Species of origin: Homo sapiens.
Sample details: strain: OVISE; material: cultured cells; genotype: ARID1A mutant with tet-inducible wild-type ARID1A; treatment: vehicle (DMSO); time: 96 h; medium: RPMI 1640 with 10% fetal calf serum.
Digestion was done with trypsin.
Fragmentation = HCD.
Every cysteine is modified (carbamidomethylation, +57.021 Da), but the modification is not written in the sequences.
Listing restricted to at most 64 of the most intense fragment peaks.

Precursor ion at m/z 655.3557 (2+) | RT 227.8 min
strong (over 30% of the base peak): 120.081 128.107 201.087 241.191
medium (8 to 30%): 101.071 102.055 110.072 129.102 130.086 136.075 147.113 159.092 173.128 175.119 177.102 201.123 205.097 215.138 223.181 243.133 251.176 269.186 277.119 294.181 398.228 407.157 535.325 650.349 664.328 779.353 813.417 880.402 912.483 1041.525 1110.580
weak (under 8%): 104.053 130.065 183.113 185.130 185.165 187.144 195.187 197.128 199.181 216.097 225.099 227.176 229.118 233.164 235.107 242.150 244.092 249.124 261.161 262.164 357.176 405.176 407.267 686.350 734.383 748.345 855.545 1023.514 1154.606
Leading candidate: (+42.01)-LLEVYDQLFK 99%
Mods: acetylation on the N-terminus
Chemical formula: C63H96N12O18
Error: +0.2 ppm
Matched intensity: 69%
Cleavages seen: 9 of 9
Protein match: Nuclear pore complex protein Nup155 (NUP155, O75694)
Measured neutral mass: 1308.697 Da
Residues the ladder does not order: none
Fragment ions: {"147.113": "y1 +K", "294.181": "y2 +F", "407.267": "y3 +L", "535.325": "y4 +Q", "650.349": "y5 +D", "813.417": "y6 +Y", "912.483": "y7 +V", "1041.525": "y8 +E", "1154.606": "y9 +L", "269.186": "b2 +(+42.01)-LL", "398.228": "b3 +E", "129.102": "y1-18", "130.086": "y1-17", "1023.514": "y8-18", "251.176": "b2-18", "128.107": "a1", "241.191": "a2", "201.123": "EV-28 internal", "215.138": "LE-28 internal", "216.097": "DQ-28 internal", "229.118": "EV internal", "233.164": "LF-28 internal", "242.150": "QL internal", "243.133": "LE internal", "244.092": "DQ internal", "261.161": "LF internal", "357.176": "DQL internal", "407.157": "YDQ internal", "101.071": "Imm-Q", "102.055": "Imm-E", "120.081": "Imm-F", "136.075": "Imm-Y"}